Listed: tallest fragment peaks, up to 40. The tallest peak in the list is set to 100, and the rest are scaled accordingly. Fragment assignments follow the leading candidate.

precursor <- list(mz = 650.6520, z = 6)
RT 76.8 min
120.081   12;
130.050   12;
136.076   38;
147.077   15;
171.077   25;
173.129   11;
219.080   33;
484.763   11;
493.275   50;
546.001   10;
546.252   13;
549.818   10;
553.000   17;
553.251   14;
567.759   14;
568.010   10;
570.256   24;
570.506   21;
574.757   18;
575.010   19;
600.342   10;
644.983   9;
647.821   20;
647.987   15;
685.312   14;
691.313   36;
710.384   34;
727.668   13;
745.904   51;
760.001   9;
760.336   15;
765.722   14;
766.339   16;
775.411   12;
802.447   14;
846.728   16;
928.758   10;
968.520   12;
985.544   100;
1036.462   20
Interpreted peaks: 147.077 = y1, 775.411 = y6, 985.544 = y8, 493.275 = y8^2+, 549.818 = y9^2+, 600.342 = y10^2+, 710.384 = y12^2+, 745.904 = y13^2+, 802.447 = y14^2+, 685.312 = b11^2+, 1036.462 = b17^2+, 691.313 = b17^3+, 130.050 = y1-17, 968.520 = y8-17, 484.763 = y8-17^2+, 219.080 = a2, 647.821 = parent-17^6+, 120.081 = F immonium, 136.076 = Y immonium, 647.987 = parent-17^6+ isotope
Best match: DMFRKNEEVYGVHSTYDHSLAGYTLPLQRKDTQ
Posterior probability: 0.90
PTMs: none
Molecular formula: C171H260N48O55S
Theoretical neutral mass: 3897.8744 Da
Residues whose order the peaks leave open: D1-G11, V12-D17, H18-S19, G22-Y23, P26-L27, Q28-T32

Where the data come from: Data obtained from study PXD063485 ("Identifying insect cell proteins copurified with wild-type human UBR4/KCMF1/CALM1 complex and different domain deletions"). This one is from Trichoplusia ni. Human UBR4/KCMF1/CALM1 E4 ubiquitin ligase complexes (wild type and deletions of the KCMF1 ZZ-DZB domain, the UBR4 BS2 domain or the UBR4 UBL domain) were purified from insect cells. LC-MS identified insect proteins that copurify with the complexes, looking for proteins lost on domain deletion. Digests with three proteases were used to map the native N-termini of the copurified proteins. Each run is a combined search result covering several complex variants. Recorded for this sample: strain: High Five cells; material: purified recombinant human UBR4/KCMF1/CALM1 complex with copurified insect proteins; extract: HisTrap affinity and size-exclusion purification. Protein cleavage by Asp-N. Mass spectrometer: Orbitrap Exploris 480. Fragmentation method: HCD.